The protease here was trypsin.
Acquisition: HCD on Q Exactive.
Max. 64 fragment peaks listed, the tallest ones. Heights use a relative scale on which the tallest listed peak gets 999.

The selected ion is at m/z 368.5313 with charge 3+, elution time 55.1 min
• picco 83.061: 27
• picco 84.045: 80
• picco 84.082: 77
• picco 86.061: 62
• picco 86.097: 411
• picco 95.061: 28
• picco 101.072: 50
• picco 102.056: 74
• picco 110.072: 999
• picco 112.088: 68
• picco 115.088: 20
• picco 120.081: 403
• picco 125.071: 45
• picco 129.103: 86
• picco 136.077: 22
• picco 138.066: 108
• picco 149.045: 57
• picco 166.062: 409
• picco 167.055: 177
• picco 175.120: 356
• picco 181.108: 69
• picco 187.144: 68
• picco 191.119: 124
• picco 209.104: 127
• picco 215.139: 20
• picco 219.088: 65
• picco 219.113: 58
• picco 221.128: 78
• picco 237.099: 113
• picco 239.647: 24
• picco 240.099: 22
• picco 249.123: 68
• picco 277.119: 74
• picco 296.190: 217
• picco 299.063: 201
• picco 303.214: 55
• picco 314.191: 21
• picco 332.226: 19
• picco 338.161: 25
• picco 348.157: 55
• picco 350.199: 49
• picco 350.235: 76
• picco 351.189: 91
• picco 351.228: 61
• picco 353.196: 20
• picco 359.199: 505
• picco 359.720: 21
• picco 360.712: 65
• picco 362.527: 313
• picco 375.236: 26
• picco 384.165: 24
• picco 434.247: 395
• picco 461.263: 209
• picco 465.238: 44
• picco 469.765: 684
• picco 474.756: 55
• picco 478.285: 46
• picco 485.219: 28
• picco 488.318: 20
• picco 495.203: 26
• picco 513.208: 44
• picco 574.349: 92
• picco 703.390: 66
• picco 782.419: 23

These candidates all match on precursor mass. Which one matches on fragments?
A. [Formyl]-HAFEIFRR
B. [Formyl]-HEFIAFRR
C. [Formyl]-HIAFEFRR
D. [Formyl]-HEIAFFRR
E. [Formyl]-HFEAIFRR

Candidate A: [Formyl]-HAFEIFRR.

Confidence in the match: probable, 90%
Fragment ions:
ion	m/z
y1	175.120
y3	478.285
y3 2+	239.647
y4 2+	296.190
y5 2+	360.712
y6 2+	434.247
y7 2+	469.765
b1	166.062
b2	237.099
b3	384.165
b4	513.208
b7 2+	465.238
y2-NH3	314.191
y3-NH3	461.263
y4-NH3	574.349
y5-NH3	703.390
b2-H2O	219.088
b4-H2O	495.203
a1	138.066
a2	209.104
a4	485.219
precursor-H2O 3+	362.527
internal AF-CO	191.119
internal AF	219.113
internal FE-CO	249.123
internal FE	277.119
internal AFE	348.157
Imm-E-H2O	84.045
Imm-L/I	86.097
Imm-E	102.056
Imm-H	110.072
Imm-R-NH3	112.088
Imm-F	120.081